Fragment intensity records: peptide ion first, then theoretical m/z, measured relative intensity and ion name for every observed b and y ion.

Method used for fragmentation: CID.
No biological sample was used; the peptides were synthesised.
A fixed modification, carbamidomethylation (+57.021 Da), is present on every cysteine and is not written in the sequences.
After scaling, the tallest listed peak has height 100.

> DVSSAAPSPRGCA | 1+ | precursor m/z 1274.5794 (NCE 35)
560.261,4 y(5); 744.346,6 y(7); 815.383,4 y(8); 886.420,4 y(9); 968.480,8 b(10); 973.452,3 y(10); 1025.501,2 b(11); 1060.484,4 y(11)
1159.552,100 y(12); 1185.532,4 b(12)

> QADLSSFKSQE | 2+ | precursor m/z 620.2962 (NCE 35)
200.103,3 b(2); 276.119,10 y(2); 315.130,10 b(3); 363.151,13 y(3); 428.214,20 b(4); 463.235,7 y(8)++; 482.740,10 b(9)++; 491.246,43 y(4)
515.246,37 b(5); 520.748,27 y(9)++; 546.770,70 b(10)++; 556.267,30 y(10)++; 602.278,93 b(6); 638.314,40 y(5); 725.346,100 y(6); 749.346,43 b(7)
812.378,90 y(7); 877.441,17 b(8); 925.463,30 y(8); 964.473,30 b(9); 1040.490,20 y(9); 1092.532,10 b(10)

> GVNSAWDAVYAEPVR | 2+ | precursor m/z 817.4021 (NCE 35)
358.172,2 b(4); 371.240,49 y(3); 429.209,9 b(5); 500.283,65 y(4); 571.320,46 y(5); 615.289,10 b(6); 730.315,10 b(7); 734.383,100 y(6)
739.357,7 y(13)++; 801.353,13 b(8); 833.452,26 y(7); 900.421,41 b(9); 904.489,22 y(8); 1019.516,42 y(9); 1063.484,25 b(10); 1134.521,49 b(11)
1205.595,68 y(10); 1263.564,43 b(12); 1276.632,7 y(11); 1363.664,5 y(12); 1459.685,5 b(14)

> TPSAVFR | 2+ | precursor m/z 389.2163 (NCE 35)
175.119,2 y(1); 199.108,36 b(2); 286.140,3 b(3); 290.166,5 y(5)++; 322.187,10 y(2); 338.692,100 y(6)++; 357.177,5 b(4); 421.256,22 y(3)
456.245,3 b(5); 492.293,13 y(4); 579.325,65 y(5); 676.378,4 y(6)

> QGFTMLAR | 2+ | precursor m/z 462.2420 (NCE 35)
175.119,19 y(1); 186.087,4 b(2); 246.156,68 y(2); 296.168,3 y(5)++; 333.156,11 b(3); 359.240,100 y(3); 369.702,8 y(6)++; 398.213,1 y(7)++
434.203,45 b(4); 490.281,41 y(4); 565.244,1 b(5); 591.328,33 y(5); 738.397,11 y(6); 749.365,2 b(7); 795.418,3 y(7)

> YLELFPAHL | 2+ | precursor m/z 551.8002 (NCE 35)
269.161,4 y(2); 277.155,56 b(2); 292.663,2 y(5)++; 406.197,44 b(3); 413.727,8 y(7)++; 437.251,92 y(4); 470.269,5 y(8)++; 486.253,7 b(8)++
519.281,53 b(4); 584.319,89 y(5); 666.350,46 b(5); 697.403,50 y(6); 826.446,100 y(7); 939.530,3 y(8)

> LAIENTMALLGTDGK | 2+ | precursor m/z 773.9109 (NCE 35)
298.213,9 b(3); 319.161,13 y(3); 387.721,3 y(8)++; 420.209,17 y(4); 427.255,10 b(4); 477.230,100 y(5); 541.298,10 b(5); 560.787,2 y(11)++
590.314,65 y(6); 625.308,15 y(12)++; 642.346,13 b(6); 681.850,42 y(13)++; 703.398,49 y(7); 717.369,4 y(14)++; 844.423,13 b(8); 905.476,53 y(9)
957.507,39 b(9); 1006.524,31 y(10); 1070.591,46 b(10); 1120.567,52 y(11); 1127.613,13 b(11); 1228.661,5 b(12); 1249.609,46 y(12); 1343.688,7 b(13)
1362.693,16 y(13); 1400.709,4 b(14); 1433.730,1 y(14)

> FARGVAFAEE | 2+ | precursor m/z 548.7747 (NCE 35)
219.113,4 b(2); 277.103,15 y(2); 348.140,24 y(3); 375.214,8 b(3); 410.727,13 b(8)++; 432.235,1 b(4); 439.722,9 y(8)++; 475.241,100 y(9)++
495.209,20 y(4); 531.304,29 b(5); 566.246,14 y(5); 602.341,36 b(6); 722.336,6 y(7); 749.409,77 b(7); 820.446,87 b(8); 878.437,8 y(8)
949.474,62 y(9)

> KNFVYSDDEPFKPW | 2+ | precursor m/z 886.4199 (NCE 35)
302.150,43 y(2); 390.214,1 b(3); 430.245,5 y(3); 489.282,5 b(4); 577.313,1 y(4); 652.345,9 b(5); 674.366,23 y(5); 691.817,1 y(11)++
735.849,3 b(12)++; 739.377,5 b(6); 784.375,19 b(13)++; 803.409,15 y(6); 822.372,3 y(13)++; 854.404,21 b(7); 918.436,10 y(7); 969.431,33 b(8)
1033.463,5 y(8); 1098.474,44 b(9); 1120.495,15 y(9); 1195.527,2 b(10); 1283.558,22 y(10); 1342.595,30 b(11); 1382.626,6 y(11); 1470.690,100 b(12)
1529.695,7 y(12); 1643.738,9 y(13)

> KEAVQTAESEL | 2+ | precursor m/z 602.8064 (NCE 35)
258.145,7 b(2); 261.145,5 y(2); 329.182,6 b(3); 348.177,21 y(3); 428.250,43 b(4); 429.222,14 b(8)++; 472.738,19 b(9)++; 477.219,25 y(4)
537.259,100 b(10)++; 548.256,16 y(5); 556.309,45 b(5); 649.304,36 y(6); 657.357,22 b(6); 728.394,45 b(7); 777.362,40 y(7); 857.436,71 b(8)
876.431,9 y(8); 944.468,26 b(9); 947.468,3 y(9); 1073.511,31 b(10)

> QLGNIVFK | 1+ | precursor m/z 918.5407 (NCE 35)
294.181,17 y(2); 393.250,48 y(3); 413.214,7 b(4); 506.334,14 y(4); 526.298,17 b(5); 620.377,14 y(5); 625.367,55 b(6); 677.398,52 y(6)
772.435,100 b(7); 790.482,86 y(7)

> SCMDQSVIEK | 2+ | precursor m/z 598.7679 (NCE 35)
248.070,32 b(2); 276.155,11 y(2); 288.174,5 y(5)++; 379.110,8 b(3); 389.239,27 y(3); 475.237,4 y(8)++; 488.308,12 y(4); 494.137,13 b(4)
555.252,19 y(9)++; 575.340,26 y(5); 622.196,7 b(5); 703.398,19 y(6); 709.228,3 b(6); 808.296,10 b(7); 818.425,51 y(7); 921.380,9 b(8)
949.466,100 y(8); 1050.423,8 b(9)

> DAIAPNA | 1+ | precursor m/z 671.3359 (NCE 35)
204.098,2 y(2); 300.155,3 b(3); 301.151,100 y(3); 371.193,5 b(4); 372.188,25 y(4); 468.245,2 b(5); 485.272,5 y(5); 582.288,4 b(6)

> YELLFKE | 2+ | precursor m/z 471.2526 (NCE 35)
148.060,10 y(1); 276.155,11 y(2); 293.113,68 b(2); 389.721,1 y(6)++; 397.726,5 b(6)++; 406.197,20 b(3); 423.224,24 y(3); 519.281,11 b(4)
536.308,21 y(4); 649.392,100 y(5); 666.350,16 b(5); 778.435,4 y(6); 794.445,16 b(6)